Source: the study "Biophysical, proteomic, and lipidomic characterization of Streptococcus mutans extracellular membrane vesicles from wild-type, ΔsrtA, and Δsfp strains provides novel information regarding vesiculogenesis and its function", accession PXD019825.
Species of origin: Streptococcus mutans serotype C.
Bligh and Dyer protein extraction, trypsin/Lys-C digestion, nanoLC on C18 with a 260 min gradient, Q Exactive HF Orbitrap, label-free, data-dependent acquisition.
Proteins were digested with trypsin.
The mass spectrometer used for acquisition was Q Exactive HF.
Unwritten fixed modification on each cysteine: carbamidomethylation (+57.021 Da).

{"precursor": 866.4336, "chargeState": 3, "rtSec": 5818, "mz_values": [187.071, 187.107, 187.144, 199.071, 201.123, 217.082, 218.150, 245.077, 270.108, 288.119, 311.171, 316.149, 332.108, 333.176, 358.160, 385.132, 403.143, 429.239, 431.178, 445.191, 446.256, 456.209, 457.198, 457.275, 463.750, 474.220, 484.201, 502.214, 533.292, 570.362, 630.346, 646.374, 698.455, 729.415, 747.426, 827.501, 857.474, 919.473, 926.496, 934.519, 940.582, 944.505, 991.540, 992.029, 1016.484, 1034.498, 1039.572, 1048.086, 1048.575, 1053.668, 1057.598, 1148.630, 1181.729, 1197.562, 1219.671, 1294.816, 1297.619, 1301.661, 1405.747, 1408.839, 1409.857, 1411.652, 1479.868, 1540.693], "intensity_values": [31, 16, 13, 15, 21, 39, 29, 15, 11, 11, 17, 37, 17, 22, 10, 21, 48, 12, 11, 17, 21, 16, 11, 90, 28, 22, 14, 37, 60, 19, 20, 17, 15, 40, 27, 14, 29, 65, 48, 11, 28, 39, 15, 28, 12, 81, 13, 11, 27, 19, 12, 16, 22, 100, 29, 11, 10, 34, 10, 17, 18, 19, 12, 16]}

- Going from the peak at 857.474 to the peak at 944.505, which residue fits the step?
  The distance between the peaks is 87.031, which fits the residue mass of serine (S), 87.032.

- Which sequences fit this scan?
    ATLKSEVQSIEDVYDGDTISLDAK: confident, 99%

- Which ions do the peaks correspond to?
  187.07 [int. DA]; 199.07 [int. SE-H2O]; 201.12 [y2-NH3]; 217.08 [int. SE]; 218.15 [y2]; 245.08 [int. ED]; 316.15 [y3-NH3]; 333.18 [y3]; 358.16 [int. IED]; 429.24 [b8^2]; 445.19 [int. SIED]; 446.26 [y4]; 463.75 [b9-H2O^2]; 533.29 [y5]; 630.35 [b6]; 646.37 [y6]; 729.42 [b7]; 747.43 [y7]; 857.47 [b8]; 919.47 [y9]; 926.50 [b9-H2O]; 944.51 [b9]; 1016.48 [y10-H2O]; 1034.50 [y10]; 1039.57 [b10-H2O]; 1057.60 [b10]; 1197.56 [y11]; 1301.66 [b12]; 1411.65 [y13]; 1540.69 [y14]

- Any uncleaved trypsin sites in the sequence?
  1, after K4.

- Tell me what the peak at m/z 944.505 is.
  What appears at m/z 944.505 is b9, namely the first 9 residues (ATLKSEVQS), charge 1+.

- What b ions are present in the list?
  b6, b7, b8, b9, b10 and b12.

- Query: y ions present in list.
  y2, y3, y4, y5, y6, y7, y9, y10, y11, y13 and y14.